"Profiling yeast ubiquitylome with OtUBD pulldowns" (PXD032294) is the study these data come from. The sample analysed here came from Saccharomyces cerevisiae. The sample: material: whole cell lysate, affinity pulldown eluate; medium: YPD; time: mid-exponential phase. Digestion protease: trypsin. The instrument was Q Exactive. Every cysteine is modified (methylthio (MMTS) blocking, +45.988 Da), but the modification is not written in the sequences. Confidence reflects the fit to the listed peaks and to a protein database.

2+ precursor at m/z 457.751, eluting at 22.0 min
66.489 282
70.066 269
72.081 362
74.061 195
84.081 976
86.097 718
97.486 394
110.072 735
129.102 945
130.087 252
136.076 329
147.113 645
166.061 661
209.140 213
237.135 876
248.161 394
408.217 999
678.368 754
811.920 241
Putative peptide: VHESTITK
P(correct): 99%
Runners-up: none found
PTMs: none
Elemental formula: C39H67N11O14
Monoisotopic mass: 913.4869 Da
Intensity explained: 79%
Backbone bonds with an ion: 4 of 7
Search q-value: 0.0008
Protein match: Putative guanine nucleotide-exchange factor SED4 (SED4, P25365)
Location: 302-309
Observed mass: 913.487 Da
Peaks accounted for:
66.489 282 ?
70.066 269 ?
72.081 362 V immonium
74.061 195 T immonium
84.081 976 K-NH3 immonium
86.097 718 L/I immonium
97.486 394 ?
110.072 735 H immonium
129.102 945 y1-H2O
130.087 252 y1-NH3
136.076 329 ?
147.113 645 y1
166.061 661 ?
209.140 213 a2
237.135 876 b2
248.161 394 y2
408.217 999 y7++
678.368 754 y6
811.920 241 ?